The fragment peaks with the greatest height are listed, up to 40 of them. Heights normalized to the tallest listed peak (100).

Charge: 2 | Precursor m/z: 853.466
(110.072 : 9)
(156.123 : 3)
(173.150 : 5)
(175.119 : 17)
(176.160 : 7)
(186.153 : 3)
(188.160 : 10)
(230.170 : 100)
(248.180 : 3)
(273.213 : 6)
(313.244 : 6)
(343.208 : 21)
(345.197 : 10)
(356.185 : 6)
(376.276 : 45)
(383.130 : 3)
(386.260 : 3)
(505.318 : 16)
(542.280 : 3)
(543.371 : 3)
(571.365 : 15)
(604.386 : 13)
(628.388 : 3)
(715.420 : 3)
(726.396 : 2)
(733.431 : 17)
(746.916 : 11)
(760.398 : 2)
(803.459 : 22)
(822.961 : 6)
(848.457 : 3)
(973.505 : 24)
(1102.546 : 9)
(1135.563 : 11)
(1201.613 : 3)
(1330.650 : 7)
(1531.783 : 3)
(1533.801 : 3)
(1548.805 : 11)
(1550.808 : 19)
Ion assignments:
- 376.276: y(1)
- 505.318: y(2)
- 604.386: y(3)
- 733.431: y(4)
- 848.457: y(5)
- 1135.563: y(8)
- 571.365: b(2)
- 628.388: b(3)
- 973.505: b(6)
- 1102.546: b(7)
- 1201.613: b(8)
- 1330.650: b(9)
- 715.420: y(4)-H2O
- 543.371: a(2)
- 230.170: whole tag
Ranking:
1. [+229.1629]-LK[+100.0160]GTEDEVEK[+229.1629] (prob. 90%)
Modified residues: a TMT 6/10/11-plex tag on the N-terminus, succinylation on K2 and a TMT 6/10/11-plex tag on K10 | Elemental formula: C68[13C]8H126N14[15N]2O27 | Intensity explained: 58% | Bonds covered: 7 of 9 | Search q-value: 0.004 | Taxon: Mus musculus | Observed mass: 1704.917 Da

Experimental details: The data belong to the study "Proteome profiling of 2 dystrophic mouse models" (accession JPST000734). This sample is of Mus musculus origin. The sample: strain: C57BL/6 background; material: tibialis anterior muscle; health: mixed: healthy and Duchenne muscular dystrophy models; time: 16 weeks of age; multiplexed genotypes: wild type, mdx, mdx52 (3 mice each); fraction: IEF fraction 20. Proteolysis was carried out with trypsin. Acquisition details: instrument Q Exactive, fragmentation HCD.